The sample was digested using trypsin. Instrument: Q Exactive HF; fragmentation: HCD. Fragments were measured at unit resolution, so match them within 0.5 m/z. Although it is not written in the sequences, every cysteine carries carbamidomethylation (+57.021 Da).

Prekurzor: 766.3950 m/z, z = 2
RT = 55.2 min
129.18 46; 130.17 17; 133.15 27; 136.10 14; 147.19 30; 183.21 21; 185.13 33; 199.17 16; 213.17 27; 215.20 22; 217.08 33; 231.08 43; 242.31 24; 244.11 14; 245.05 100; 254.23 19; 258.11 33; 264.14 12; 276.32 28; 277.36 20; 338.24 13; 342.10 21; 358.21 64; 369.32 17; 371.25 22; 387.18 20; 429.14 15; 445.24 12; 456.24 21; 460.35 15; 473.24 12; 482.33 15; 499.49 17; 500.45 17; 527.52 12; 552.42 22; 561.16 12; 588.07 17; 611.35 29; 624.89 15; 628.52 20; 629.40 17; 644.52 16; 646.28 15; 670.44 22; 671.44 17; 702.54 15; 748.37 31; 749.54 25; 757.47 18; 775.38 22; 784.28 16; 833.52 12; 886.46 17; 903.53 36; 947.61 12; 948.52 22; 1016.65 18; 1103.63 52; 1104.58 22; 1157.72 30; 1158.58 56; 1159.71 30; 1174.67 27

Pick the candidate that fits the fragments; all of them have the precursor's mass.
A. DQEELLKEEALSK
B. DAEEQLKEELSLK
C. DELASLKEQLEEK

C: DELASLKEQLEEK. Matched b and y ions by option: 6 for A, 3 for B and 18 for C.

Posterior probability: 99%
Peak labels:
b2 245.05
b3 358.21
y9 1103.63
y1-18 129.18
y7 903.53
a2 217.08
y1 147.19
b6-18 611.35
y2 276.32
y10 1174.67
y9^2 552.42
y9 13C 1104.58
y6 775.38
y3-18 387.18
y8 1016.65
b8 886.46
y10^2 588.07
y11^2 644.52
b4 429.14
y5 646.28